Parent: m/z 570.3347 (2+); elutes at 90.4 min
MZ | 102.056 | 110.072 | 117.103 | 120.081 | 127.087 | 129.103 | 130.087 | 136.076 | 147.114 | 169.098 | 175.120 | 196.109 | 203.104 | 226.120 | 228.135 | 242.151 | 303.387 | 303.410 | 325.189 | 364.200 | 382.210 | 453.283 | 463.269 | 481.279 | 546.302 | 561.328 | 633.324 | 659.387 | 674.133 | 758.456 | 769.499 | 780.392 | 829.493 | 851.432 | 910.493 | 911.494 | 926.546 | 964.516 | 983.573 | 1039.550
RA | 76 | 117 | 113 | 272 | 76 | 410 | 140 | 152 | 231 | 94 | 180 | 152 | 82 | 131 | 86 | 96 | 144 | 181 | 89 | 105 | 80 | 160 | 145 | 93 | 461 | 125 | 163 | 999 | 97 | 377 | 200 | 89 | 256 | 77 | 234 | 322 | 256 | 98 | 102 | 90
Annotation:
y1 175.120
y5 546.302
y6 659.387
y7 758.456
y8 829.493
y9 926.546
y10 983.573
b4 382.210
b5 481.279
b2-H2O 196.109
b4-H2O 364.200
b5-H2O 463.269
a1 129.103
a5 453.283
prec-H2O 2+ 561.328
internal-PA 169.098
internal-GPA 226.120
internal-NL 228.135
internal-GPAV 325.189
Peptide candidates:
#1 (+27.99)-KGPAVLSNLGR 85%
Modifications: formylation on the N-terminus | Chemical formula: C49H86N16O15 | Precursor error: +7.9 ppm | Share of listed intensity explained: 58% | Bond coverage: 7 of 10 | Source protein: Cytochrome b-c1 complex subunit 7 (UQCR-14, Q9VXI6) | Location: 8-18 | Measured neutral mass: 1138.655 Da

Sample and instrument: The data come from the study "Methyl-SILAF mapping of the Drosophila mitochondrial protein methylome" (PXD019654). In terms of species, the sample is from Drosophila melanogaster. Cleaved with trypsin. Fragmentation used: HCD.